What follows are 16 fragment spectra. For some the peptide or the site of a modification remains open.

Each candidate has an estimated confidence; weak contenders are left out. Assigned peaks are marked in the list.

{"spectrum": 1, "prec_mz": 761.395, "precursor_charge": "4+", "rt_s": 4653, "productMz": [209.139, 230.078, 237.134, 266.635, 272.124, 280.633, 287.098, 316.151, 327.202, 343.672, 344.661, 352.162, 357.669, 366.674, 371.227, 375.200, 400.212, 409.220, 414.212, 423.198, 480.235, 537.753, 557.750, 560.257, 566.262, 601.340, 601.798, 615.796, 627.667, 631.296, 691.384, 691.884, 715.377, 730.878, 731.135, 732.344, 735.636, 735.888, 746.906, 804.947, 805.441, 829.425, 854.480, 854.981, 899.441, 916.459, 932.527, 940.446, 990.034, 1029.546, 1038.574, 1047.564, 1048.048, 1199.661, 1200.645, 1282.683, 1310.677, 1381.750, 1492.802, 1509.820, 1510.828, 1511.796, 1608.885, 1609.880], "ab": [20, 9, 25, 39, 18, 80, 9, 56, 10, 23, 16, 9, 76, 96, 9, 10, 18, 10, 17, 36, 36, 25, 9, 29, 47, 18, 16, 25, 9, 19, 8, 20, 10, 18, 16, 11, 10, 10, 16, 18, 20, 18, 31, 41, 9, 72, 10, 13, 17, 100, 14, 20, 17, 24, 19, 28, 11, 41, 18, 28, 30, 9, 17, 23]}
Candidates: no reliable match

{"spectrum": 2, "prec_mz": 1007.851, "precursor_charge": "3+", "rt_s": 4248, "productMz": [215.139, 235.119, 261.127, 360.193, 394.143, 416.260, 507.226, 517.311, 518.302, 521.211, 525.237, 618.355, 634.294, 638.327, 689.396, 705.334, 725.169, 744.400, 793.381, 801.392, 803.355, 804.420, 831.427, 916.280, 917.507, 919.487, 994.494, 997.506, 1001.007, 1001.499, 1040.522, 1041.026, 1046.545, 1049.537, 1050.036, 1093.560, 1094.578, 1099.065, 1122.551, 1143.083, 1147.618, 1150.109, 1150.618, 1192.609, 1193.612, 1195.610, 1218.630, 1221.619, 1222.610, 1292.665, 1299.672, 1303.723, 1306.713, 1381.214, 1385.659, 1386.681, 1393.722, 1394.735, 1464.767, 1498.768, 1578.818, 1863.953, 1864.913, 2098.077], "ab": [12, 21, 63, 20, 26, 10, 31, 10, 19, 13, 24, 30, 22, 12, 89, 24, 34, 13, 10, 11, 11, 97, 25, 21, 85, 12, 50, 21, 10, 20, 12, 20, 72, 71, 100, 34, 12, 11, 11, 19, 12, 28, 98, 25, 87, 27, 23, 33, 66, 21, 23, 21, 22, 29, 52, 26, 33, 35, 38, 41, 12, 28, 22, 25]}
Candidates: unidentified

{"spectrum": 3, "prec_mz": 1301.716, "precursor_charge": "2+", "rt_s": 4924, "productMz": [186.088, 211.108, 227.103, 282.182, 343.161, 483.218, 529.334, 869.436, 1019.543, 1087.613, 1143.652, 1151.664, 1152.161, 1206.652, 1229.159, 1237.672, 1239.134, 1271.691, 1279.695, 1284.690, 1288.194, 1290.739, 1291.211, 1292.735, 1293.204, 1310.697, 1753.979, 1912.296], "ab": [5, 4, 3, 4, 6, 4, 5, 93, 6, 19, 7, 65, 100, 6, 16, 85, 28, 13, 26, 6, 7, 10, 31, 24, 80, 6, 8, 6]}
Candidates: unidentified

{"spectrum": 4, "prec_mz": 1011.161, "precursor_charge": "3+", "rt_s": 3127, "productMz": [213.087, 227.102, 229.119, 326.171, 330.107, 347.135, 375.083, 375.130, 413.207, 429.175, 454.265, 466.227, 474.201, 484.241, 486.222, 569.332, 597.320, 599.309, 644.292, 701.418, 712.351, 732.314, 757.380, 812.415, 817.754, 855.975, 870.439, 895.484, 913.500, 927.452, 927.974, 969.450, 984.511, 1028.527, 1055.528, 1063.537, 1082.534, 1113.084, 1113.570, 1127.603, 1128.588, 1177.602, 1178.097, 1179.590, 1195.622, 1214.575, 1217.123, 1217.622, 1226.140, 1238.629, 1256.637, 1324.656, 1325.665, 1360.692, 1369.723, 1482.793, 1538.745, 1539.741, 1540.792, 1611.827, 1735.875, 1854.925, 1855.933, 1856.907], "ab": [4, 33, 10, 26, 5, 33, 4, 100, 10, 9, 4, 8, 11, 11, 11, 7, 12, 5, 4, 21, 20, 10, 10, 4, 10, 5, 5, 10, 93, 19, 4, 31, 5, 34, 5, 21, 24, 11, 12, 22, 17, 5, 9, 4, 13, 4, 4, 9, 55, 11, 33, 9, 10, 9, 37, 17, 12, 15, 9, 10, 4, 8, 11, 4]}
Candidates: no reliable match

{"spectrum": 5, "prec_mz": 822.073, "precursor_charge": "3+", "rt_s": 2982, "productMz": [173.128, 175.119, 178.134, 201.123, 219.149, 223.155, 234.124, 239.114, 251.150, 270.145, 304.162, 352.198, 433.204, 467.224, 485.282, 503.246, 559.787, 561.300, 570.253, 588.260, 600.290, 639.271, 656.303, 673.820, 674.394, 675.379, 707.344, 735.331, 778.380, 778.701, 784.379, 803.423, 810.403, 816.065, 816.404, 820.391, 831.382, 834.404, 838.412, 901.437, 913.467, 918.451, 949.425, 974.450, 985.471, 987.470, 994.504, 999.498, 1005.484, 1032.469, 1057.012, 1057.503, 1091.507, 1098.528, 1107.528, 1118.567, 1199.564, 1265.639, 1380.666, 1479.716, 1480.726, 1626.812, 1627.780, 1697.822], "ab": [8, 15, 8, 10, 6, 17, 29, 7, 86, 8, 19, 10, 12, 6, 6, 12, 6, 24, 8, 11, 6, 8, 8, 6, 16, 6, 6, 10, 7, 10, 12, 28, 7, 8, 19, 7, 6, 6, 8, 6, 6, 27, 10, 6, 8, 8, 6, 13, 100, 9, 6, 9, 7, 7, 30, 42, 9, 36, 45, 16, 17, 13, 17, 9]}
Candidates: unknown

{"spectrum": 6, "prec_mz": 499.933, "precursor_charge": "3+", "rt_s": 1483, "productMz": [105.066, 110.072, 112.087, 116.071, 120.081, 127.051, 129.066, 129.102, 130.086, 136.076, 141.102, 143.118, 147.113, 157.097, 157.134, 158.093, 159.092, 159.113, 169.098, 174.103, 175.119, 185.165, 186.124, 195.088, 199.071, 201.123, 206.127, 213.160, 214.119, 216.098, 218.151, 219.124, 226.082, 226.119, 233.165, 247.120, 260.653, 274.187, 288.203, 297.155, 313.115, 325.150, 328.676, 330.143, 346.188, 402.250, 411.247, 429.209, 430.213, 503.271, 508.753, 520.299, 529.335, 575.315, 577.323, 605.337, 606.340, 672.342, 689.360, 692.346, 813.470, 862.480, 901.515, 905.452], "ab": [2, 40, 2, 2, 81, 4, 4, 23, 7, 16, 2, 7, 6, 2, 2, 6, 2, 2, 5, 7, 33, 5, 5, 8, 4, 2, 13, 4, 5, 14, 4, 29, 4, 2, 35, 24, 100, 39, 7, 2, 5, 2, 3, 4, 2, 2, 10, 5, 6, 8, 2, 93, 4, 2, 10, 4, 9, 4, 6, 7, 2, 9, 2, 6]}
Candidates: unassigned

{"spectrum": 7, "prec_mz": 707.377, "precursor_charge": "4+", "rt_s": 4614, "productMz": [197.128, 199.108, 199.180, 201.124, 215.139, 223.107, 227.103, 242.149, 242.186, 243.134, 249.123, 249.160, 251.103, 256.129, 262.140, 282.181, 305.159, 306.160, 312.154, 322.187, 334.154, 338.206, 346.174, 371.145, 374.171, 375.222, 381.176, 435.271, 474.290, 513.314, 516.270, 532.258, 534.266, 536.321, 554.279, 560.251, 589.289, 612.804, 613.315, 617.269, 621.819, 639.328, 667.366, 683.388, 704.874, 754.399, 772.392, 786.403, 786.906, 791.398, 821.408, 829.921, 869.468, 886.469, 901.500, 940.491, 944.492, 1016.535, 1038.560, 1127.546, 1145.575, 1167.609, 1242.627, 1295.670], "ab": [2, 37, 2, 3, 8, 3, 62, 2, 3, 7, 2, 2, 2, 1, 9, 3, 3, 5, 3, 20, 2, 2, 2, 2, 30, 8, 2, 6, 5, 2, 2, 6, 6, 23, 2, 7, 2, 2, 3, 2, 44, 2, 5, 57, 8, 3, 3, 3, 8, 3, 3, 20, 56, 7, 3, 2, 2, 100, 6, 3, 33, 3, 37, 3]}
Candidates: not identified

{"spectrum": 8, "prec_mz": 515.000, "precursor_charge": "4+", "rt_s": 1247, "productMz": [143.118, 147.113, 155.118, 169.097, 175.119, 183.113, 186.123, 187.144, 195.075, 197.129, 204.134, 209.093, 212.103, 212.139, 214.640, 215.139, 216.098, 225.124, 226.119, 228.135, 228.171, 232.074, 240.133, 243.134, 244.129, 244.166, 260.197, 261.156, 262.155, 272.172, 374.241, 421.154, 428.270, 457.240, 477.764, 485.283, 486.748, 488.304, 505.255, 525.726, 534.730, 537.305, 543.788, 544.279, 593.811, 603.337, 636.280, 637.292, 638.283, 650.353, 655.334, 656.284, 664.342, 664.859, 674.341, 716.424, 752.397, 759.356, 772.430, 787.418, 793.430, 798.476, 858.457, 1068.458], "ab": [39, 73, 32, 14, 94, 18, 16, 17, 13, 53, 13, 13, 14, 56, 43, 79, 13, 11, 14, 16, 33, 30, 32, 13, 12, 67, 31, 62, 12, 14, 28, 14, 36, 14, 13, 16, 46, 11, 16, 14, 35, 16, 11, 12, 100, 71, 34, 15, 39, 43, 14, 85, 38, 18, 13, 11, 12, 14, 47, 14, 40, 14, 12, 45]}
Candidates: not identified

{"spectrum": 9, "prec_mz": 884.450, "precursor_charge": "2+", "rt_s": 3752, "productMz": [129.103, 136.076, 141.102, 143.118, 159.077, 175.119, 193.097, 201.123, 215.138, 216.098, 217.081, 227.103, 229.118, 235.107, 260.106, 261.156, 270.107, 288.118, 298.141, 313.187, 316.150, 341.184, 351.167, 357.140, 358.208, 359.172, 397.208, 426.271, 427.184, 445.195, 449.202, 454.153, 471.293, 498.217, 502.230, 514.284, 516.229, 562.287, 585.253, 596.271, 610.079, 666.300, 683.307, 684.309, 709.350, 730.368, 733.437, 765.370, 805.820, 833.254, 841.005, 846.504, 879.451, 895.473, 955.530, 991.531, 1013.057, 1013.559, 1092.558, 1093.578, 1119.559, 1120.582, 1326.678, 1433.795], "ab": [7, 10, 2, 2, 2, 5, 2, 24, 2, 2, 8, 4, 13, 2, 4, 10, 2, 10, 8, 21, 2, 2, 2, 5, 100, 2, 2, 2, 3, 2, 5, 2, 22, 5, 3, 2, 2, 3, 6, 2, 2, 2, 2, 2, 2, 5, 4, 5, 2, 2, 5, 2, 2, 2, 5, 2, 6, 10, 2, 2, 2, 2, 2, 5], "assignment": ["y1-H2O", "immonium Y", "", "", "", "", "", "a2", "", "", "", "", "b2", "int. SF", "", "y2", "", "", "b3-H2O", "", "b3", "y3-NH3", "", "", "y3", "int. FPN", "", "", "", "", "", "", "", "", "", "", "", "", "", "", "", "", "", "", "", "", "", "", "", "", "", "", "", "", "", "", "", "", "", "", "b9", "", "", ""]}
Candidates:
* IDSYLREIEGSFPNK, 0.50
* none of these, 0.50

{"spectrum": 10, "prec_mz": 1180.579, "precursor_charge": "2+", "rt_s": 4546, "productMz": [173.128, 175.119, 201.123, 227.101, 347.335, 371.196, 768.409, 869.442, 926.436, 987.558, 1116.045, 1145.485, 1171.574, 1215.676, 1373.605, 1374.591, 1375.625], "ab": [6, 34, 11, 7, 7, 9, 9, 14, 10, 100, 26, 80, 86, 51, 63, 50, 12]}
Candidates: no peptide assigned

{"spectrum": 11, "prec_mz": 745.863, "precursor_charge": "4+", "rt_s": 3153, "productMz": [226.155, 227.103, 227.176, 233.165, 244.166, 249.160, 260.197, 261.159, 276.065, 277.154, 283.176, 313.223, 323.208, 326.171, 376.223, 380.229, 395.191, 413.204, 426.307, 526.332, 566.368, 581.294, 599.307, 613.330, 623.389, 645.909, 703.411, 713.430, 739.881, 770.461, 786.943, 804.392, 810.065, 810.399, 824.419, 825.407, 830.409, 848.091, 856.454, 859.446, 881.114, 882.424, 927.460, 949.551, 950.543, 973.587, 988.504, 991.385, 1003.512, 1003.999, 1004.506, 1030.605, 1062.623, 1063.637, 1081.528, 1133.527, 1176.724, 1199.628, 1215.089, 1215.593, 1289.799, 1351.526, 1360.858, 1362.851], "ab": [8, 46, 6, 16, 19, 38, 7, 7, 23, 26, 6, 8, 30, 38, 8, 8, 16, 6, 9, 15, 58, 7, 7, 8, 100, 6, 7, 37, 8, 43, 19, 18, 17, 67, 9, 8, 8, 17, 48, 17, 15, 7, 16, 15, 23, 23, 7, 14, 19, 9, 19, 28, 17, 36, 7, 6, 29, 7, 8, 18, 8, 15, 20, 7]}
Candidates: no reliable match

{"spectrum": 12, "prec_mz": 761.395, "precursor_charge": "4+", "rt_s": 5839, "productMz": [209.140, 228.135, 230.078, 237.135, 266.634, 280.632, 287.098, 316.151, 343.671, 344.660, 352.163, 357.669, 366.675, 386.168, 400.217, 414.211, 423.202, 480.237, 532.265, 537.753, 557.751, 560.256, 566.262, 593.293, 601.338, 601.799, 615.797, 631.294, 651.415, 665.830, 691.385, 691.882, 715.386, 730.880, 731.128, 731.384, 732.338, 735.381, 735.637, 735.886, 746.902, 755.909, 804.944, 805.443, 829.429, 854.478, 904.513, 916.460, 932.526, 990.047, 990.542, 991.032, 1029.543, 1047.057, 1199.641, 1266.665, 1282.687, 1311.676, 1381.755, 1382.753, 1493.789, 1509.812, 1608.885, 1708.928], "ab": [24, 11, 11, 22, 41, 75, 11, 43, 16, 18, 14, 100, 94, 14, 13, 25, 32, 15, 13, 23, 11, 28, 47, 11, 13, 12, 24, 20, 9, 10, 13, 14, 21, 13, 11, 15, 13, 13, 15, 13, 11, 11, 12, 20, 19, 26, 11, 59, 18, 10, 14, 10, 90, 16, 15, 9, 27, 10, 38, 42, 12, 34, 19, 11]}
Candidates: no peptide assigned

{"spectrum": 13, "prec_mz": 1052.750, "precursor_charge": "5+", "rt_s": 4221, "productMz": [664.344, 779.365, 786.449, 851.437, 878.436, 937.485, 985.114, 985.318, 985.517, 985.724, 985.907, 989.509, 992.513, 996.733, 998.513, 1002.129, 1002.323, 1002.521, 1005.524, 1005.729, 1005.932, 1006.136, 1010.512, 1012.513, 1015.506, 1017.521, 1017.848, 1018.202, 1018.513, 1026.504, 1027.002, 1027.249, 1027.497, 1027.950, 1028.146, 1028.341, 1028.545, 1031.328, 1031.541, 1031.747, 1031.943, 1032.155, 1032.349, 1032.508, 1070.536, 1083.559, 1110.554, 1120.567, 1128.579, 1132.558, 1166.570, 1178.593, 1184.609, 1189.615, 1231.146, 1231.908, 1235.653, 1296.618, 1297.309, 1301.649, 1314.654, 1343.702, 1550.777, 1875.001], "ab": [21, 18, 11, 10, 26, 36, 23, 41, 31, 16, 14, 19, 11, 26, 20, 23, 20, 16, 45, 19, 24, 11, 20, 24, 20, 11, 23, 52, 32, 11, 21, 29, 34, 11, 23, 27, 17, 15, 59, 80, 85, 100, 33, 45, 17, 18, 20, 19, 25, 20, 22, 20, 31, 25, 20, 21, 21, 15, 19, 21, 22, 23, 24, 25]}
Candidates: no reliable match

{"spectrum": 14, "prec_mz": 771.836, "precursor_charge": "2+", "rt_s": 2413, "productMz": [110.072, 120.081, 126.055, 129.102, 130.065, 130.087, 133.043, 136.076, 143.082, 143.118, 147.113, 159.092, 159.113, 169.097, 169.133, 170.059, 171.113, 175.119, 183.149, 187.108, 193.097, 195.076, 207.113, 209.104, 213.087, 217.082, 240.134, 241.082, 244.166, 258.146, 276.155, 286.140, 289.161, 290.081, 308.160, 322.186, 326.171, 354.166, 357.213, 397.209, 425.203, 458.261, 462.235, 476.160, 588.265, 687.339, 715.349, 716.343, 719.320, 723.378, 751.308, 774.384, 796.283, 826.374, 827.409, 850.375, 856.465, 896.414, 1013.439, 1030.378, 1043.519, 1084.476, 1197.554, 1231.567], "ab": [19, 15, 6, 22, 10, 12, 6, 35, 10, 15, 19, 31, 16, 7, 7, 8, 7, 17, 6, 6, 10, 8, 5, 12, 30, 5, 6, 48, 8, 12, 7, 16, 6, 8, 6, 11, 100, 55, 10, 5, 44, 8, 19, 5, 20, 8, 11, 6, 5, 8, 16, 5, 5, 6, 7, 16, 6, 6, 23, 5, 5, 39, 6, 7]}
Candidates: unknown

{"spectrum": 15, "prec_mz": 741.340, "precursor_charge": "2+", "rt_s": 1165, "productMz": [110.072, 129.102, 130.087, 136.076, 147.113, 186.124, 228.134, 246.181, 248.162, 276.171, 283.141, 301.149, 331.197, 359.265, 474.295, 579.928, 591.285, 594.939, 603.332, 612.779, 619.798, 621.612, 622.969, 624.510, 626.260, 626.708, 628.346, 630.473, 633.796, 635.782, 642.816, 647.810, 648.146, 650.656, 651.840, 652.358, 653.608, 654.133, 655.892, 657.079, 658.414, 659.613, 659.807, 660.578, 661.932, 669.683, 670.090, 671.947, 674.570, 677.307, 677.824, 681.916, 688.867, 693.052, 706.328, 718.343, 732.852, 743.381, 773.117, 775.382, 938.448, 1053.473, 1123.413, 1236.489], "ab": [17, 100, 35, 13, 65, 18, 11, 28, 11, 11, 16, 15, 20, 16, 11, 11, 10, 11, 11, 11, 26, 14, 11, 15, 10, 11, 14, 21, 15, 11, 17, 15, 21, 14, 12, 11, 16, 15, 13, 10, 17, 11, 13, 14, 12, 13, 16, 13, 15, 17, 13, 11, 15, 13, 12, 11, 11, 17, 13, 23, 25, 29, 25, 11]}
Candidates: unknown

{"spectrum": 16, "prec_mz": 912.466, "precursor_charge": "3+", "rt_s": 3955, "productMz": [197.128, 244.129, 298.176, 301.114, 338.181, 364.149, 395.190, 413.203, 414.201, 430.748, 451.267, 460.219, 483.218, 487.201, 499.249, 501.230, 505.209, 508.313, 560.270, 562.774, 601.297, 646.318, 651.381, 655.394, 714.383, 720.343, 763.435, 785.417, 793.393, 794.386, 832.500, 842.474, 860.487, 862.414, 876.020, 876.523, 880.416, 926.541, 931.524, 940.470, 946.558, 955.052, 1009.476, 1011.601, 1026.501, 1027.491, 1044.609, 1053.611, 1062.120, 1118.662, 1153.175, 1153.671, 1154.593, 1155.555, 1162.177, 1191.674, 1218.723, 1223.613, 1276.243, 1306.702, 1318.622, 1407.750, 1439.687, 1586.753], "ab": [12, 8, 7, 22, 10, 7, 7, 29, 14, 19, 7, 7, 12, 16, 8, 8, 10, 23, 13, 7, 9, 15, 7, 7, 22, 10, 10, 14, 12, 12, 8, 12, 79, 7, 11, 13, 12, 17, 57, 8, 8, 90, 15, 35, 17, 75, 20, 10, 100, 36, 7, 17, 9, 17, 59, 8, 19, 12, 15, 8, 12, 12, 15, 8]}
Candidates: no reliable match

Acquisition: Species sampled: Homo sapiens. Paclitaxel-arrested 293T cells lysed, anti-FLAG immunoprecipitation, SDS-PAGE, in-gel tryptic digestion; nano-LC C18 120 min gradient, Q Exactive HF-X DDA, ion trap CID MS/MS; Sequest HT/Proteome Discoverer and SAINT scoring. Experimental condition: strain: HEK293T; material: cells; treatment: paclitaxel (mitotic arrest); time: mitosis; medium: DMEM with 10% fetal bovine serum; extract: anti-FLAG immunoprecipitation, in-gel digest. Digestion was done with trypsin. Fragmentation was done with HCD.